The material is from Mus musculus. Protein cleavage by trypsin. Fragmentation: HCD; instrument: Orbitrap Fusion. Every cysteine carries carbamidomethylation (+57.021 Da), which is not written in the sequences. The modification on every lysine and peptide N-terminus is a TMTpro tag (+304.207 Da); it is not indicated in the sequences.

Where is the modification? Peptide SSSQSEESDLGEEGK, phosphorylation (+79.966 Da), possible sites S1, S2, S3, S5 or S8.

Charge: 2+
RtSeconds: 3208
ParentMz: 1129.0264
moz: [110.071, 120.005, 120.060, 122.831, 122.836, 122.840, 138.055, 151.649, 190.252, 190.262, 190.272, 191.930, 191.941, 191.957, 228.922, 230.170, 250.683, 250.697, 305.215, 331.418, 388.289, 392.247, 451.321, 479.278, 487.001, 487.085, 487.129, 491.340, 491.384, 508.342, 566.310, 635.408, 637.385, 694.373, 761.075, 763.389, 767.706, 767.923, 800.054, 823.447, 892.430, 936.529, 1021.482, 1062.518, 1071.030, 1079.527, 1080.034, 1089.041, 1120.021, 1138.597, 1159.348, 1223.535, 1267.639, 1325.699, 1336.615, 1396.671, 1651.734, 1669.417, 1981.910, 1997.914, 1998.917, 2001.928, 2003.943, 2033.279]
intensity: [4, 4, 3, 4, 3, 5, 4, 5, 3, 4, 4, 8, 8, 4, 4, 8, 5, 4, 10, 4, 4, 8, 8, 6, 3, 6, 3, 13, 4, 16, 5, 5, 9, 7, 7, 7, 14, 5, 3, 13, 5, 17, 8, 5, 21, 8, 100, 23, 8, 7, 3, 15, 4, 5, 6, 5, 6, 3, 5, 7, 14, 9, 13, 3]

So it is S5: SSSQS[Phospho]EESDLGEEGK. The ion evidence from b3 at 566.310 and b4 at 694.373 matches a modified S5 and not a modification on S3. Agreement with b2 at 479.278, b3 at 566.310 and b4 at 694.373 is found for S5 but not for S2. For y8 at 1138.597, y9 at 1267.639 and y10 at 1396.671, S5 gives a match and placement on S8 gives none.

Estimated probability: 0.99
Ions assigned: intact tag = 305.215; b1 = 392.247; y1 = 451.321; b2 = 479.278; y2 = 508.342; b3 = 566.310; y3 = 637.385; b4 = 694.373; b5-98 = 763.389; y5 = 823.447; b6-98 = 892.430; y6 = 936.529; b7-98 = 1021.482; precursor-98^2 = 1080.034; precursor-18^2 = 1120.021; y8 = 1138.597; b9-98 = 1223.535; y9 = 1267.639; b10-98 = 1336.615; y10 = 1396.671; b13-98 = 1651.734